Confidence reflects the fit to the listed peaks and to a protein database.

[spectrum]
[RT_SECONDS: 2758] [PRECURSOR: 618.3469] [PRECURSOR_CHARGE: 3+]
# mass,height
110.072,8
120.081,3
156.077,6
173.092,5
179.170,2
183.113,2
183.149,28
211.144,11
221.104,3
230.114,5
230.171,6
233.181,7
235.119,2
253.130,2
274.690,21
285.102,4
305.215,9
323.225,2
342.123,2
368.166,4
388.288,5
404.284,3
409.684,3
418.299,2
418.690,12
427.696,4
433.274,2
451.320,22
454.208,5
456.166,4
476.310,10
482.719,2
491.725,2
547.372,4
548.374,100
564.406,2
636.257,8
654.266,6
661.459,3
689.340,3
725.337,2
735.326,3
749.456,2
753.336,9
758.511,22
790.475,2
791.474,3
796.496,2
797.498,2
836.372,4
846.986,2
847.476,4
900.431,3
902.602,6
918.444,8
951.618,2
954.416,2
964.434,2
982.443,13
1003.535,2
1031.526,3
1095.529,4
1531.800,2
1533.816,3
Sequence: M[Oxidation]HGGGPTVTAGLPLPK[TMTpro]
How sure: 99%
Runners-up: nothing close
Modified residues: oxidation on M1 and a TMTpro tag on K16; Precursor error: -0.7 ppm; Explained intensity: 78%; Bonds covered: 11 of 15; Species: Homo sapiens; Precursor neutral mass: 1852.019 Da
Identified fragments:
110.07: imm(H)
173.09: int TA
183.15: int LP-28
211.14: int LP
221.10: b2-64
230.11: int TAG
274.69: y2^2
285.10: b2
305.22: cleaved tag
342.12: b3
368.17: b8-18^2
418.69: b9-18^2
427.70: b9^2
451.32: y1
454.21: b10-18^2
456.17: b5
482.72: b11-18^2
491.73: b11^2
548.37: y2
636.26: b7-18
654.27: b7
661.46: y3
689.34: b8-64
725.34: a8
735.33: b8-18
753.34: b8
758.51: y4
836.37: b9-18
918.44: b11-64
964.43: b11-18
982.44: b11
1031.53: b12-64
1095.53: b12

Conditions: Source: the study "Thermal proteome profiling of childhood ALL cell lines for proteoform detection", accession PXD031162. Derived from Homo sapiens. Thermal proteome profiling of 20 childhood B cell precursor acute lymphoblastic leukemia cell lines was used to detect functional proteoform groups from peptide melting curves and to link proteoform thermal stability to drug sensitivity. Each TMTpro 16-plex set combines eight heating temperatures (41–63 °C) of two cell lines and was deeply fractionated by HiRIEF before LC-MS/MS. Experimental condition: material: cells; health: childhood B cell precursor acute lymphoblastic leukemia; extract: soluble protein after heat treatment; fraction: 55. Protein cleavage by trypsin. Peptides were fragmented with HCD and the spectra were recorded on Q Exactive HF.